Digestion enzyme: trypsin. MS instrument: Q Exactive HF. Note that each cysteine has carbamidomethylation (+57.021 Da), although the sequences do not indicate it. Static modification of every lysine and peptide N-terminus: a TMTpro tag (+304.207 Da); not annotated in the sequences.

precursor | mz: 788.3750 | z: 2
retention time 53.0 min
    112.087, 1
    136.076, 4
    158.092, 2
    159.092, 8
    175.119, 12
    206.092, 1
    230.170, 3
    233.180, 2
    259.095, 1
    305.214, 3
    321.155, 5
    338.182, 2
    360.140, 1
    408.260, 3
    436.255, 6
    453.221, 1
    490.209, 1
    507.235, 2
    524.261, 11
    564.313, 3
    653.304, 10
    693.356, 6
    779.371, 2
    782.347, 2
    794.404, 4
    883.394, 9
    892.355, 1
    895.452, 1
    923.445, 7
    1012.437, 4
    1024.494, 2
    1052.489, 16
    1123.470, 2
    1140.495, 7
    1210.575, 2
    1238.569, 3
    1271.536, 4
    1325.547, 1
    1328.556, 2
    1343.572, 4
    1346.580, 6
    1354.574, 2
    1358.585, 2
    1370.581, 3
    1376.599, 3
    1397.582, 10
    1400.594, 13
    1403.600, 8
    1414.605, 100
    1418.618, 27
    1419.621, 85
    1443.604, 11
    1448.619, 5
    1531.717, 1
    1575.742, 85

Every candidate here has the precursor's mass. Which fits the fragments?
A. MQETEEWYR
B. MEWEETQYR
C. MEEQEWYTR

A. Totals of matched b and y ions: 15 for A, 5 for B and 3 for C.

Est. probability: 99%
Ion assignments: 112.09 = Imm-R-NH3, 136.08 = Imm-Y, 158.09 = y1-NH3, 159.09 = Imm-W, 175.12 = y1, 305.21 = cleaved tag, 321.16 = y2-NH3, 338.18 = y2, 360.14 = int(ETE), 408.26 = a1, 436.26 = b1, 507.24 = y3-NH3, 524.26 = y3, 564.31 = b2, 653.30 = y4, 693.36 = b3, 779.37 = precursor-H2O++, 782.35 = y5, 794.40 = b4, 883.39 = y6, 895.45 = a5, 923.45 = b5, 1012.44 = y7, 1024.49 = a6, 1052.49 = b6, 1123.47 = y8-NH3, 1140.50 = y8, 1210.58 = a7, 1238.57 = b7, 1575.74 = precursor